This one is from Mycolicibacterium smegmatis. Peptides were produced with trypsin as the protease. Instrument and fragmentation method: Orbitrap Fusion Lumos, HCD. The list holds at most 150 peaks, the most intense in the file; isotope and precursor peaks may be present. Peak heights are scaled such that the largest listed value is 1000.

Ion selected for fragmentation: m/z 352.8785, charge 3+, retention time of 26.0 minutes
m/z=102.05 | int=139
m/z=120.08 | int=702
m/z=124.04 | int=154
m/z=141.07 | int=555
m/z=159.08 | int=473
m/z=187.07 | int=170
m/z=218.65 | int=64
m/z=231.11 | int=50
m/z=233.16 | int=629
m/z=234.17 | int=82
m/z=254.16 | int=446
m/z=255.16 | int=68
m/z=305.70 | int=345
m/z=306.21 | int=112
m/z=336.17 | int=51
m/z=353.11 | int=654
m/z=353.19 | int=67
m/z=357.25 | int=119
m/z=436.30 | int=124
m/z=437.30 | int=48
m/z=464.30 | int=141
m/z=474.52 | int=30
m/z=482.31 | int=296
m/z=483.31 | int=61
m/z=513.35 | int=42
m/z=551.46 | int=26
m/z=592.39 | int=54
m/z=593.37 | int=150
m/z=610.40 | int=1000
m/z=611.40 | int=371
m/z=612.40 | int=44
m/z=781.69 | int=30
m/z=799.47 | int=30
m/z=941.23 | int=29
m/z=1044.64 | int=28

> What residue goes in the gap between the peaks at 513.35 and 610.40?
A residue mass of 97.05, that of proline (P), matches the observed gap of 97.05.

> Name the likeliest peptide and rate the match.
GEFIPRPIK - almost certain, 99%

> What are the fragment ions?
102.05 = imm E | 120.08 = imm F | 159.08 = a2 | 187.07 = b2 | 254.16 = internal PR | 255.16 = internal PR isotope | 305.70 = y5++ | 306.21 = y5++ isotope | 357.25 = y3 | 464.30 = internal IPRP | 513.35 = y4 | 593.37 = y5-NH3 | 610.40 = y5 | 611.40 = y5 isotope | 612.40 = y5 2nd isotope

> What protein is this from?
DNA-directed RNA polymerase subunit beta' (rpoC, A0QS66), residues 828 to 836.

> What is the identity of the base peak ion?
At m/z 610.40 the ion is y5, which denotes the last 5 residues (PRPIK), charge 1+.

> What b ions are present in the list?
b2.